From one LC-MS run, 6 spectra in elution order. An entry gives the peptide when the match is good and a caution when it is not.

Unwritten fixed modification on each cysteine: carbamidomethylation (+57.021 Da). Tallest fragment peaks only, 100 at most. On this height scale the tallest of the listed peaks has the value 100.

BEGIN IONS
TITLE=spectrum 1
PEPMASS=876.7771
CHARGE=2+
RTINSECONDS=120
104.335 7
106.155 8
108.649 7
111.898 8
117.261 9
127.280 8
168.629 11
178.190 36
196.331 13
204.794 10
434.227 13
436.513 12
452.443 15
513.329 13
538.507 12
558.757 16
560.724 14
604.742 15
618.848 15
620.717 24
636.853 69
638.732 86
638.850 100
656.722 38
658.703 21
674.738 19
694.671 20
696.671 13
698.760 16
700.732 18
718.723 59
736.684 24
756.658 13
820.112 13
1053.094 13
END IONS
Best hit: not identified

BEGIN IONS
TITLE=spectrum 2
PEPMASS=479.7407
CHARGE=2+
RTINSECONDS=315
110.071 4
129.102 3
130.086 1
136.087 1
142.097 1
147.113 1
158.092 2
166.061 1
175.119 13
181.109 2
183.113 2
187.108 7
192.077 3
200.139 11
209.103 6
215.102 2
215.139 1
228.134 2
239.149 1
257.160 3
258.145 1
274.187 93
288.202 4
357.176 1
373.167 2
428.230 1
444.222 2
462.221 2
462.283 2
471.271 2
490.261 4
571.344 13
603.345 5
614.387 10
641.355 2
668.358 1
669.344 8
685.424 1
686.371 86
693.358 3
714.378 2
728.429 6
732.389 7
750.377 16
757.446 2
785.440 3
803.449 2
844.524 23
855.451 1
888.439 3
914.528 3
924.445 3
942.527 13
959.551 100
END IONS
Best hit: AHGFEEIR, likely
Explained peaks: 175.12 y1, 288.20 y2, 693.36 y5, 750.38 y6, 444.22 y7++, 209.10 b2, 158.09 y1-NH3, 181.11 a2, 110.07 imm(H)

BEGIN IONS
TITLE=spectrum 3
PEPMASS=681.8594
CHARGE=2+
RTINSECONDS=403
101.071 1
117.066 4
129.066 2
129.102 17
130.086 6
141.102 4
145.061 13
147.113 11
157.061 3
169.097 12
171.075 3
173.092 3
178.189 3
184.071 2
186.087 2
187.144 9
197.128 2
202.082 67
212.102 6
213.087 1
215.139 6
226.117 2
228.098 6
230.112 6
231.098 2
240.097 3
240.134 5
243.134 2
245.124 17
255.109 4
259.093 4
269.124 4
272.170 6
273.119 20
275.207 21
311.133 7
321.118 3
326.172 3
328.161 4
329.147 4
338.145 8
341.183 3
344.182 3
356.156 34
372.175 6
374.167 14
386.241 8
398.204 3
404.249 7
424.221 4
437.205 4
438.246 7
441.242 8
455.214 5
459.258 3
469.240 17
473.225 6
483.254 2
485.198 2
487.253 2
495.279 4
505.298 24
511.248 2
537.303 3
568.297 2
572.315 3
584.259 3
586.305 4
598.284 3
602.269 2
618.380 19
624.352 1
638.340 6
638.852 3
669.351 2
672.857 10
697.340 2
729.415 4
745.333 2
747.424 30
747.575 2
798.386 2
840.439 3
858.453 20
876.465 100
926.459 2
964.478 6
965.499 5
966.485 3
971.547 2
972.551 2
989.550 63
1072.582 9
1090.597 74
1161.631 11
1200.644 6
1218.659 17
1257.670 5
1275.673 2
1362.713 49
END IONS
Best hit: unknown

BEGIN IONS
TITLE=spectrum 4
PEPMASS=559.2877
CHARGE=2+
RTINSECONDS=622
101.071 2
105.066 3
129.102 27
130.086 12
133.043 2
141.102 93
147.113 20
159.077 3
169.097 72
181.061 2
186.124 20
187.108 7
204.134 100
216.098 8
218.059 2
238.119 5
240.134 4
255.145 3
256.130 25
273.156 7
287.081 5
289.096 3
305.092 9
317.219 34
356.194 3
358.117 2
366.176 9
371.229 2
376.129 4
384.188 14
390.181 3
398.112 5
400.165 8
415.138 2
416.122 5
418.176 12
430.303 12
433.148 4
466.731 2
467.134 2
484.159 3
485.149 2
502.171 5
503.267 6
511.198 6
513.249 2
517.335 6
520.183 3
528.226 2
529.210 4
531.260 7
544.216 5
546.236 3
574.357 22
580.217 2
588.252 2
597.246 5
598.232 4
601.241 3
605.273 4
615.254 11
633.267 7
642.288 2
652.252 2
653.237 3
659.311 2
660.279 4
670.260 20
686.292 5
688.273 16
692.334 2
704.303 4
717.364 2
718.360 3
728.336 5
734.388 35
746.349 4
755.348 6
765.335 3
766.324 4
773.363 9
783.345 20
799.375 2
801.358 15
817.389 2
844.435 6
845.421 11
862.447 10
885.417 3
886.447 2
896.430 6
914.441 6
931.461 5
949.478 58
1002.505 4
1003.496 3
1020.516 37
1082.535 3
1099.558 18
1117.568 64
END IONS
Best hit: no peptide assigned

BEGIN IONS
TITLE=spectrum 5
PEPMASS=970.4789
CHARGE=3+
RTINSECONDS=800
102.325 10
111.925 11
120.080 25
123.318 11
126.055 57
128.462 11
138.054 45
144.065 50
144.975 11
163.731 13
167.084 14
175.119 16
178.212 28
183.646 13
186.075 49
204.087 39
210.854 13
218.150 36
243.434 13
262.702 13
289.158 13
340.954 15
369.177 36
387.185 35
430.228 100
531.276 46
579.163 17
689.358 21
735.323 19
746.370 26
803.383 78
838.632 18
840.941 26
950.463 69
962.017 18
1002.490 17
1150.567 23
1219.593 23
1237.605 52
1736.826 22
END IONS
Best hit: unknown

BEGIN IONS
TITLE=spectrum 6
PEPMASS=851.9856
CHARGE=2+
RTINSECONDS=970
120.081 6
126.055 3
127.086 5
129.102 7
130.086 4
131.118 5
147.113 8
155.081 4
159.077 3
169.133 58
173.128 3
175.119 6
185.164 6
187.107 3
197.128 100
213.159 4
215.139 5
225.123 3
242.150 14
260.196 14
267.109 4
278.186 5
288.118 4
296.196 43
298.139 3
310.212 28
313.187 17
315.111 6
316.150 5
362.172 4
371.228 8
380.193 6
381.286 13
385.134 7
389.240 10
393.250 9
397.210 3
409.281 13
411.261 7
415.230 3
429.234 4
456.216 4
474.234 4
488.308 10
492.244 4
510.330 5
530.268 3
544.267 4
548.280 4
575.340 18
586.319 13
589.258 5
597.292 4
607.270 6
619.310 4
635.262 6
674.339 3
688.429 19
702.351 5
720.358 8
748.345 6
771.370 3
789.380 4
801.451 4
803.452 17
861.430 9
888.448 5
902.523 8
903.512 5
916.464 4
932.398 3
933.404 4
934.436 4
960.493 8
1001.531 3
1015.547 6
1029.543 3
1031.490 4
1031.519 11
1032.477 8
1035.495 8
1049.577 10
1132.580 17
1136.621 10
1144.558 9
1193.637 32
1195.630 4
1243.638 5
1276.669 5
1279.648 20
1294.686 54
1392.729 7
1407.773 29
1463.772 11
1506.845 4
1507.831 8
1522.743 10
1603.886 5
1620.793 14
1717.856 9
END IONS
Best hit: no reliable match

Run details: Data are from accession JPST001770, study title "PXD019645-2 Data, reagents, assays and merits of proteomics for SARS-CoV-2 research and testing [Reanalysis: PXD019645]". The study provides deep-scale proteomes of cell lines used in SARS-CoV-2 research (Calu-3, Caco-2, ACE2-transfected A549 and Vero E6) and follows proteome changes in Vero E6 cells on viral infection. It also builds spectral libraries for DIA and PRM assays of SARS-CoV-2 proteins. Protease for the digest: trypsin. MS/MS acquired on Orbitrap Fusion Lumos.